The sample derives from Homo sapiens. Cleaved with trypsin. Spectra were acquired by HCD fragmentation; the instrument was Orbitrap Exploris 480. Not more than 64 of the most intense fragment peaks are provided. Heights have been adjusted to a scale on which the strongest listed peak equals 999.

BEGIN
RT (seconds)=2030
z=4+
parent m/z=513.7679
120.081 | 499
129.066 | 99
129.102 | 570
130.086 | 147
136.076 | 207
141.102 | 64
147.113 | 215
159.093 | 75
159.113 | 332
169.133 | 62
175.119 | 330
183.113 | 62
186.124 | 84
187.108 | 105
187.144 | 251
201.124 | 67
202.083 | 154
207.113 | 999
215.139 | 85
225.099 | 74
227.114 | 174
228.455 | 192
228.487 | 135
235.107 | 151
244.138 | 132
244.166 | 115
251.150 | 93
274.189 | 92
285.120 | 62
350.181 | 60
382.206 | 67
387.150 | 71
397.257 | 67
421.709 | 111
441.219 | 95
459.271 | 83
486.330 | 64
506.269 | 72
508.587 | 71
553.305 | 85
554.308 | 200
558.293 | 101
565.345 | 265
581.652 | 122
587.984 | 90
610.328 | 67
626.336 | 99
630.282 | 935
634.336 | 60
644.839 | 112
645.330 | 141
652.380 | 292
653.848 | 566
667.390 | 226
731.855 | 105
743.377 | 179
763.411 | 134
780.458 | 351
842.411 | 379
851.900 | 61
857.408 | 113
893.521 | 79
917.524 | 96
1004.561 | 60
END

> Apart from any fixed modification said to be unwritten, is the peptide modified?
No reportable modification.

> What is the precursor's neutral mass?
With 1.00728 as the proton mass, (m/z − 1.00728) × 4 = 2051.042 Da.

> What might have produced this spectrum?
SRPSSDLNNSTLQSPAHLK, probability 0.99

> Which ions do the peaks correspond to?
147.113 y(1)
397.257 y(3)
565.345 y(5)
652.380 y(6)
893.521 y(8)
244.138 b(2)
630.282 b(6)
743.377 b(7)
857.408 b(8)
129.102 y(1)-H2O
130.086 y(1)-NH3
763.411 y(7)-NH3
382.206 y(7)-NH3++
227.114 b(2)-NH3
387.150 internal PSSD

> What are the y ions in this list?
y1, y3, y5, y6 and y8.

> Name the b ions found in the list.
b2, b6, b7 and b8.